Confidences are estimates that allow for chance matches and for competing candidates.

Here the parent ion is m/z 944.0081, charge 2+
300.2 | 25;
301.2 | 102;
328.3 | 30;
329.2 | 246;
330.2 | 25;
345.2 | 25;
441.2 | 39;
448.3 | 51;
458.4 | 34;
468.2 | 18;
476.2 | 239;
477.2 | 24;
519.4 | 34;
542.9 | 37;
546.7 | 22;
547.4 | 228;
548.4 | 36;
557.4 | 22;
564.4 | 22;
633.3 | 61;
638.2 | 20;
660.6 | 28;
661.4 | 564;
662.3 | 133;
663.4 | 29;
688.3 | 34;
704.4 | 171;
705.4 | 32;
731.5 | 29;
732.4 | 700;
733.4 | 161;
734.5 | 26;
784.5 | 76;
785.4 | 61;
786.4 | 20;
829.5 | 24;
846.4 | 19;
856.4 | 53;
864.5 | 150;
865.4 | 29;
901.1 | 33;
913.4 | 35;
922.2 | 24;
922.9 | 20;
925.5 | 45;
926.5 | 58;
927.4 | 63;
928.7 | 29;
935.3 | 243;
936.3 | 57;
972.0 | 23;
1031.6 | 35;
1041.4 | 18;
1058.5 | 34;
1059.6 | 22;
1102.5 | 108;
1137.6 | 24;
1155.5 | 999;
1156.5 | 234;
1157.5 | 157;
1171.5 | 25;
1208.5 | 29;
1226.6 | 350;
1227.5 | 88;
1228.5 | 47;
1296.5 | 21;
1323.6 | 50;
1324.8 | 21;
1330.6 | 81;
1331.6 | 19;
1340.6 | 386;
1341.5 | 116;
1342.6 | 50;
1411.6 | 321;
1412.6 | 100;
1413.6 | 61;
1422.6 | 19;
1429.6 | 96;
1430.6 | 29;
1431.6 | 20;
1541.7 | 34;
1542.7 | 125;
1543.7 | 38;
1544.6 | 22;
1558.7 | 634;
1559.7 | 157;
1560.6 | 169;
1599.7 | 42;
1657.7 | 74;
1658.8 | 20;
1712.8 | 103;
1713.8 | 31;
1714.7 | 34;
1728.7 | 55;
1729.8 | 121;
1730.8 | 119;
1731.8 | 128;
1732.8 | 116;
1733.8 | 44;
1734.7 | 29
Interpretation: (+229.16)-VFANAPDSAC(+125.05)VIGLR, probability 99%
PTMs: a TMT 6/10/11-plex tag on the N-terminus and N-ethylmaleimide on C10
Elemental formula: C81[13C]4H136N21[15N]O24S
Error: +4.9 ppm
Explained intensity: 73%
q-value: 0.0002
Protein: ATP-dependent 6-phosphofructokinase, liver type (Pfkl, P12382)
Organism: Mus musculus
Assignments:
| m/z | ion |
|---|---|
| 345.2 | y(3) +GLR |
| 557.4 | y(5) +VI |
| 785.4 | y(6) +C(+125.05) |
| 856.4 | y(7) +A |
| 1058.5 | y(9) +DS |
| 1155.5 | y(10) +P |
| 1226.6 | y(11) +A |
| 1340.6 | y(12) +N |
| 1411.6 | y(13) +A |
| 1558.7 | y(14) +F |
| 329.2 | b(1) +(+229.16)-V |
| 476.2 | b(2) +F |
| 547.4 | b(3) +A |
| 661.4 | b(4) +N |
| 732.4 | b(5) +A |
| 829.5 | b(6) +P |
| 1031.6 | b(8) +DS |
| 1102.5 | b(9) +A |
| 1330.6 | b(10) +C(+125.05) |
| 1429.6 | b(11) +V |
| 1542.7 | b(12) +I |
| 1599.7 | b(13) +G |
| 1712.8 | b(14) +L |
| 441.2 | y(4)-NH3 |
| 925.5 | y(8)-H2O |
| 1041.4 | y(9)-NH3 |
| 1137.6 | y(10)-H2O |
| 1208.5 | y(11)-H2O |
| 1323.6 | y(12)-NH3 |
| 1541.7 | y(14)-NH3 |
| 927.4 | b(7)-NH3 |
| 301.2 | a(1) |
| 448.3 | a(2) |
| 519.4 | a(3) |
| 633.3 | a(4) |
| 704.4 | a(5) |
| 477.2 | b(2) isotope |
| 548.4 | b(3) isotope |
| 662.3 | b(4) isotope |
| 733.4 | b(5) isotope |
| 786.4 | y(6) isotope |
| 1059.6 | y(9) isotope |
| 1156.5 | y(10) isotope |
| 1227.5 | y(11) isotope |
| 1331.6 | b(10) isotope |
| 1341.5 | y(12) isotope |
| 1430.6 | b(11) isotope |
| 1543.7 | b(12) isotope |
| 1559.7 | y(14) isotope |
| 1713.8 | b(14) isotope |

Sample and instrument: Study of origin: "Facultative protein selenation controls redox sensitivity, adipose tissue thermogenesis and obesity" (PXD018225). In terms of species, the sample is from Mus musculus. Digestion enzyme: trypsin. Instrument: LTQ Orbitrap Velos, CID. Fragment masses are of low resolution, good to about 0.5 m/z.